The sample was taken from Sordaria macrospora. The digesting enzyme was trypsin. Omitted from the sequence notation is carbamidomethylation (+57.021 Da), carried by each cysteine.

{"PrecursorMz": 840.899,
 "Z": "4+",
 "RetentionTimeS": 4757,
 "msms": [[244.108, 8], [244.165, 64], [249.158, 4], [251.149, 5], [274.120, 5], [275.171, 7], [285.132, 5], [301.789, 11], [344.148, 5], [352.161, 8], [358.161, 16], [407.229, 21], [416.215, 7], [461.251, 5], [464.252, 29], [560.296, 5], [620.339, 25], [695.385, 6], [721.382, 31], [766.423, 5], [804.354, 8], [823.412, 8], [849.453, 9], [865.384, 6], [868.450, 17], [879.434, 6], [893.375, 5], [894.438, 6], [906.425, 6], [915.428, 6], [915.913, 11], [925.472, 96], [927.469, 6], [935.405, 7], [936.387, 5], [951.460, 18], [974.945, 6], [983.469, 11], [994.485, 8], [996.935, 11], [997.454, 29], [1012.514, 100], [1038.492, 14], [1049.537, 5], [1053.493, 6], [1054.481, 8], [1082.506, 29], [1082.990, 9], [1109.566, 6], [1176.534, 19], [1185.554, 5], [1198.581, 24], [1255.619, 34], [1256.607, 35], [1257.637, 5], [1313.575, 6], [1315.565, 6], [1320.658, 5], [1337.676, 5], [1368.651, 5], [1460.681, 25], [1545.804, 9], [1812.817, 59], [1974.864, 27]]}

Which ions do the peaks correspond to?
244.165 → y2+
407.229 → y3+
464.252 → y4+
620.339 → y6+
721.382 → y7+
868.450 → y8+
925.472 → y9+
1012.514 → y10+
1198.581 → y11+
1255.619 → y12+
560.296 → b5+
804.354 → b7+
935.405 → b8+
1176.534 → b10+
1313.575 → b11+
1460.681 → b12+
915.428 → b16++
996.935 → b17++
1053.493 → b18++
994.485 → y10-H2O+
1812.817 → b16-NH3+
906.425 → b16-H2O++
1974.864 → b17-H2O+
244.108 → internal-GW
274.120 → internal-LC
285.132 → internal-HF

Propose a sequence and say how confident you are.
1) KLCSAEDMLQHFPNGTYIGWSGFTGVGYPK	99%